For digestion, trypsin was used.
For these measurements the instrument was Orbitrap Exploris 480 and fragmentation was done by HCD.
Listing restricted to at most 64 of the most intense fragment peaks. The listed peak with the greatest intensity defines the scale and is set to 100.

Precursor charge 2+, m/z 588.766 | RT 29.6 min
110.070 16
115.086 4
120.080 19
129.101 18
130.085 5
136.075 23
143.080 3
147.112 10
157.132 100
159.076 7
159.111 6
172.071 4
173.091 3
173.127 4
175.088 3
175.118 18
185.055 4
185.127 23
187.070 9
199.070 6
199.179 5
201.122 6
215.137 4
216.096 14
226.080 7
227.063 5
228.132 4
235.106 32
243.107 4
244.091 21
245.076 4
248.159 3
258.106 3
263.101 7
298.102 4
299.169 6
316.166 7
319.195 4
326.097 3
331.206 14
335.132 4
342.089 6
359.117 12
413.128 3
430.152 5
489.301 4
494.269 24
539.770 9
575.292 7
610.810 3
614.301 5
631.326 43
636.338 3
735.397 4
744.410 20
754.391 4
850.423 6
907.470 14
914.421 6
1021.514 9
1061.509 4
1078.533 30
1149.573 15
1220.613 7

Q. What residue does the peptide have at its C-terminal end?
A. Residue: lysine (K).

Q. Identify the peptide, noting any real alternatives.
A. DFDYM(+15.99)GLATK, probability 99%

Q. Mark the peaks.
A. immonium F at 120.080; y1-H2O+ at 129.101; y1-NH3+ at 130.085; immonium Y at 136.075; y1+ at 147.112; a2+ at 235.106; y2+ at 248.159; b2+ at 263.101; y3+ at 319.195; y5+ at 489.301; y6+ at 636.338; y7-CH4SO+ at 735.397; y8-CH4SO+ at 850.423; y8+ at 914.421
Further peaks fit a co-eluting peptide: AINEDAAGNYIHYGVR/3 at m/z 588.28, with y1+ at 175.118; b2+ at 185.127; b3+ at 299.169; y3+ at 331.206; y4+ at 494.269; y5+ at 631.326; y6+ at 744.410; y7+ at 907.470; y8+ at 1021.514; y9+ at 1078.533; y10+ at 1149.573; y11+ at 1220.613